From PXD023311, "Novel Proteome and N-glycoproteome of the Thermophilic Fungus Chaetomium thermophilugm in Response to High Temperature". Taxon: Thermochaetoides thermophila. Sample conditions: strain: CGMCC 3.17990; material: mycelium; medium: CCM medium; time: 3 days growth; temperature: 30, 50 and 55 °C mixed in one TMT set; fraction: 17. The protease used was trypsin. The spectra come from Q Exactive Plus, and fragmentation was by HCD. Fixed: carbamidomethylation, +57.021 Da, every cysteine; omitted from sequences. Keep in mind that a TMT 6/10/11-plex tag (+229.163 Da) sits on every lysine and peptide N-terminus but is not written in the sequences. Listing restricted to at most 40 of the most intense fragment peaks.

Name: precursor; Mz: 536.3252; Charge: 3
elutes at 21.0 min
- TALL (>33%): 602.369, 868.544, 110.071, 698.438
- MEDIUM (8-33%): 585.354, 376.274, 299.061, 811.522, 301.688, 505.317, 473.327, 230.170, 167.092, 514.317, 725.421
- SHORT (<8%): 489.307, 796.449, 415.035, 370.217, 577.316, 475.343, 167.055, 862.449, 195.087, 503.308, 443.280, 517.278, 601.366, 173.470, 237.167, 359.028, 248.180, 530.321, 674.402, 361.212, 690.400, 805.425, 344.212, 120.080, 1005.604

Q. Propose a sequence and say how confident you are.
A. NVAALLGHPEK, probability 99%

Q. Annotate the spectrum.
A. 376.274 y1 +K | 505.317 y2 +E | 602.369 y3 +P | 301.688 y3++ | 370.217 y4++ +H | 796.449 y5 +G | 344.212 b1 +N | 443.280 b2 +V | 514.317 b3 +A | 585.354 b4 +A | 698.438 b5 +L | 811.522 b6 +L | 868.544 b7 +G | 1005.604 b8 +H | 503.308 b8++ | 361.212 y4-H2O++ | 530.321 p-H2O+++ | 167.092 GH-CO internal | 195.087 GH internal | 110.071 immonium H | 230.170 intact tag